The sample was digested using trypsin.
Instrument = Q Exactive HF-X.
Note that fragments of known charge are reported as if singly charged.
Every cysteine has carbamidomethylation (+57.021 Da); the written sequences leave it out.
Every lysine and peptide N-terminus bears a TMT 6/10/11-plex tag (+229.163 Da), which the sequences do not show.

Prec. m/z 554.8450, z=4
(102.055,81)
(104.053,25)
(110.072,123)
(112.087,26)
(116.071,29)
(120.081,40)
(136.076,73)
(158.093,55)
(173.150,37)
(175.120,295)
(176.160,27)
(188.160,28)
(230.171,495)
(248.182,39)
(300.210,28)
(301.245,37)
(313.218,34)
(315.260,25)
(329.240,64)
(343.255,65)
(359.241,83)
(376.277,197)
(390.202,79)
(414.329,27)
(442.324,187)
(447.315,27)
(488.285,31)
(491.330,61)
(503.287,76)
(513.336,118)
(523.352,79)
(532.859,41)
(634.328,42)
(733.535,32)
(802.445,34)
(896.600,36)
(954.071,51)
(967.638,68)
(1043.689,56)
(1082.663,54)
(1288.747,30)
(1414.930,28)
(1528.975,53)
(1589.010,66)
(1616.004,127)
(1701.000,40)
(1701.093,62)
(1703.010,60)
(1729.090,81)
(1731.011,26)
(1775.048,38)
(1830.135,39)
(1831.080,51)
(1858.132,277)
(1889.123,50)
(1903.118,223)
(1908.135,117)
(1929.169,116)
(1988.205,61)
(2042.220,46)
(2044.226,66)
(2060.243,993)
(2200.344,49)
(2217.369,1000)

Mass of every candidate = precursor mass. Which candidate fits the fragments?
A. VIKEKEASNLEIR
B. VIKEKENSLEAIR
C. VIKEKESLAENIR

Answer: B
Ion types: b and y; matched: 9 for A, 14 for B and 9 for C.

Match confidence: 99%
Fragment matches: 102.055 imm. E, 112.087 imm. R-NH3, 158.093 y1-NH3, 175.120 y1, 230.171 tag ion, 301.245 a1, 329.240 b1, 359.241 y3, 414.329 a2, 442.324 b2, 488.285 y4, 802.445 y7, 1288.747 y9, 1414.930 b6, 1528.975 b7, 1616.004 b8, 1701.093 a9, 1729.090 b9, 1775.048 y11, 1830.135 a10, 1858.132 b10, 1929.169 b11